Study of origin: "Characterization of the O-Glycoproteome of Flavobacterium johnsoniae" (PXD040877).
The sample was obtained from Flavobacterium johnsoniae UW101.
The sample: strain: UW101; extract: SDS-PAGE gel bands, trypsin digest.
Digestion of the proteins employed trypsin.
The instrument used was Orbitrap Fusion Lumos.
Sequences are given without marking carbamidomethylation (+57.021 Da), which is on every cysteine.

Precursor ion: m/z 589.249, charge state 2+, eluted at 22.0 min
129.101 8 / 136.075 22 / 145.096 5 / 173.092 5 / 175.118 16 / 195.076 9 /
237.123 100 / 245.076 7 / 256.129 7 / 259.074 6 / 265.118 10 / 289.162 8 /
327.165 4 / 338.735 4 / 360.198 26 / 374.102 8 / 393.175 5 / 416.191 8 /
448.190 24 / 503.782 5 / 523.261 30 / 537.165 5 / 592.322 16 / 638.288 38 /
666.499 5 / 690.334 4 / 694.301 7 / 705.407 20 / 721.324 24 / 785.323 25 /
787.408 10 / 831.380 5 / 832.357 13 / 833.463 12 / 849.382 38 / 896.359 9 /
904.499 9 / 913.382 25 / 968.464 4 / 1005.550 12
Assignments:
175.118: y1 +R
289.162: y2 +N
360.198: y3 +A
523.261: y4 +Y
638.288: y5 +D
785.323: y6 +M[+15.9949]
913.382: y7 +Q
265.118: b2 +TY
393.175: b3 +Q
721.324: y6-CH4SO
849.382: y7-CH4SO
896.359: y7-NH3
448.190: y7-H2O^2
237.123: a2
136.075: imm. Y
Likeliest peptide: TYQM[+15.9949]DYANR
Confidence: 99%
Other contenders: none close
Modified residues: oxidation on M4 | Intensity explained: 67% | Bonds covered: 7 of 8 | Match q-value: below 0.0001 | From protein: Delta-aminolevulinic acid dehydratase (Fjoh_0957, A5FLC6) | Species: Flavobacterium johnsoniae | Measured neutral mass: 1176.483 Da
Further peaks fit a co-eluting peptide: ATTAQISMAKR (2+, m/z 589.32): b2 173.092, y5 592.322, y6 705.407, y7 833.463, y8 904.499, y9 1005.550